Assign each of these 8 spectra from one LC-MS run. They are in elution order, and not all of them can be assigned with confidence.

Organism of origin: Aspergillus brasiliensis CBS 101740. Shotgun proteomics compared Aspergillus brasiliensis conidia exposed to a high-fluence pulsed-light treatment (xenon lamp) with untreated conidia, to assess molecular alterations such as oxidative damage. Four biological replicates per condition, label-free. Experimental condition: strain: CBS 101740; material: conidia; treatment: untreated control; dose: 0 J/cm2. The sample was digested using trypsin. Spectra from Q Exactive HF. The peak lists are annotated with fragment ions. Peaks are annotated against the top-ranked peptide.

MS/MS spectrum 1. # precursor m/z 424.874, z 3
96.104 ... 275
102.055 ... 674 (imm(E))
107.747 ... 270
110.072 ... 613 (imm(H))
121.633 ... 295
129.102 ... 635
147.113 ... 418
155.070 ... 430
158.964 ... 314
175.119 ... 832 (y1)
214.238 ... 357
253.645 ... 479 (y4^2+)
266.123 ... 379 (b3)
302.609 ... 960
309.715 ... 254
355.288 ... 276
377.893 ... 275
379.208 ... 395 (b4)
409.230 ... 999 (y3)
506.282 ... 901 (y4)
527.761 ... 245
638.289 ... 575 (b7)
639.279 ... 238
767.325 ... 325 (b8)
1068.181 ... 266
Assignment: HGALSGDEPPHR
How sure: very strong
Protein: Catalase-peroxidase (katG, A0A1L9UU10)
Location: 211-222

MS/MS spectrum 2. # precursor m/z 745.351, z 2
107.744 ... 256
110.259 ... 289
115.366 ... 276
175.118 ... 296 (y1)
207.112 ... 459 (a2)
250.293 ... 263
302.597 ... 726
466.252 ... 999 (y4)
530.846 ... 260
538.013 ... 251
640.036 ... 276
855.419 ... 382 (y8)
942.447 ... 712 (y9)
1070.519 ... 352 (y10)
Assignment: SFGQQSGGFQPGHR
How sure: strong
Protein: RNB domain-containing protein (ASPBRDRAFT_53918, A0A1L9UQA1)
Location: 314-327

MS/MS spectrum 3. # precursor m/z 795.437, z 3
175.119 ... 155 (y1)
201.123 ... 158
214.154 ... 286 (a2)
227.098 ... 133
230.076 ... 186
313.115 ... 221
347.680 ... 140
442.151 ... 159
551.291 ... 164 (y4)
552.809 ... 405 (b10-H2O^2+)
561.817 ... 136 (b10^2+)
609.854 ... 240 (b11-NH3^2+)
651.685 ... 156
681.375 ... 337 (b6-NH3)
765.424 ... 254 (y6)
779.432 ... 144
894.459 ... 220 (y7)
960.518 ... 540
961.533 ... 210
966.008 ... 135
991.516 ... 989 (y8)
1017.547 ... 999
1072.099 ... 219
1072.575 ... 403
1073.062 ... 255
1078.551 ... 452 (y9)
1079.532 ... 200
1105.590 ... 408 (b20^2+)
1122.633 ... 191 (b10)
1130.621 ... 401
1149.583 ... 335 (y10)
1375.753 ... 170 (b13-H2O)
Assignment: QLAQTRPVVELASPETLTQFR
How sure: strong
Protein: Pre-mRNA-splicing ATP-dependent RNA helicase PRP28 (ASPBRDRAFT_55768, A0A1L9UHM7)
Location: 189-209

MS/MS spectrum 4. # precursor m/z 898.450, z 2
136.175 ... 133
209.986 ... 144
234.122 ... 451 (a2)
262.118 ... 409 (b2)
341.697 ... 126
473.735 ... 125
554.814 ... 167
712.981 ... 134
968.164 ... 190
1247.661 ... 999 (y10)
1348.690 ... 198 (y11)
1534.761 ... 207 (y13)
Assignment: NFGETPEENTLYILR
How sure: weak

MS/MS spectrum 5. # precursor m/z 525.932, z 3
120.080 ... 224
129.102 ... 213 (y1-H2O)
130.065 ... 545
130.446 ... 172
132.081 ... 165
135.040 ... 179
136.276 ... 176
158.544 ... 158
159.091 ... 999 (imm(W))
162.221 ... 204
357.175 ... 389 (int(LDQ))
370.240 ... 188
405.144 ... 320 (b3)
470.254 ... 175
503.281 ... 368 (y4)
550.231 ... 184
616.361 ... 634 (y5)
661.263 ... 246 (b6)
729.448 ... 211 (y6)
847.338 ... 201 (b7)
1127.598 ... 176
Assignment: M(ox)QEAGQWLLDQLK
How sure: strong
Protein: Stress response protein ish1 (ASPBRDRAFT_125142, A0A1L9UJN0)
Location: 472-484

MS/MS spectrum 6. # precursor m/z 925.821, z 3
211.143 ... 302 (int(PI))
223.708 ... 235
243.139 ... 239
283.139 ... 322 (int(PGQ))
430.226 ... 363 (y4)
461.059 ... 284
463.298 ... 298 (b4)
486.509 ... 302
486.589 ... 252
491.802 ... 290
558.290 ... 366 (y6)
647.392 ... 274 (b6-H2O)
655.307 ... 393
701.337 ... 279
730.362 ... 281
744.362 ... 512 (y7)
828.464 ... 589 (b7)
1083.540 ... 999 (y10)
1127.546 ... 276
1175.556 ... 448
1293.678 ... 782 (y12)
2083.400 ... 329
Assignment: HIVLTTYPGQSGIDPIPLEWGAPDAK
How sure: strong
Protein: Aldolase (ASPBRDRAFT_134899, A0A1L9U838)
Location: 36-61

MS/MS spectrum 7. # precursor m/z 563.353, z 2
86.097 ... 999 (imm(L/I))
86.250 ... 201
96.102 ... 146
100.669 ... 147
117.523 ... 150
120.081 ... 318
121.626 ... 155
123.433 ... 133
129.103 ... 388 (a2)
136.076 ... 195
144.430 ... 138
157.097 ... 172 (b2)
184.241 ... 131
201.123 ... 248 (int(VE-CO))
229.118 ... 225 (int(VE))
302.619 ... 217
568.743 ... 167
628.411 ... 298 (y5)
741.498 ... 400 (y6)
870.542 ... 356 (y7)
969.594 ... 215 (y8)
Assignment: GVVELLNLIR
How sure: strong
Protein: Exocyst complex component SEC5 (ASPBRDRAFT_121788, A0A1L9UPR7)
Location: 530-539

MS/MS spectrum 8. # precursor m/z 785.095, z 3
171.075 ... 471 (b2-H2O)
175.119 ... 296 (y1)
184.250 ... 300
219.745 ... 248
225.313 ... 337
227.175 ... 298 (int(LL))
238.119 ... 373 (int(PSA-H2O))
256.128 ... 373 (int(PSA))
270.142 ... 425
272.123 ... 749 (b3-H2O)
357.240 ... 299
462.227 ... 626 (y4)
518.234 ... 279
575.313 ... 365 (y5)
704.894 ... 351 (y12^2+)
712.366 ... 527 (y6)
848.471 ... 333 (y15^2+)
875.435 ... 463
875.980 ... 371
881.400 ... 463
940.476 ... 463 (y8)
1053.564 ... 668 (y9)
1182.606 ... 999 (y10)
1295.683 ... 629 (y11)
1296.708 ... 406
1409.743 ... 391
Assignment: STTPSAISSLLLELDLHLATDR
How sure: strong
Protein: Dolichyl-diphosphooligosaccharide--protein glycosyltransferase subunit WBP1 (ASPBRDRAFT_54336, A0A1L9ULH1)
Location: 113-134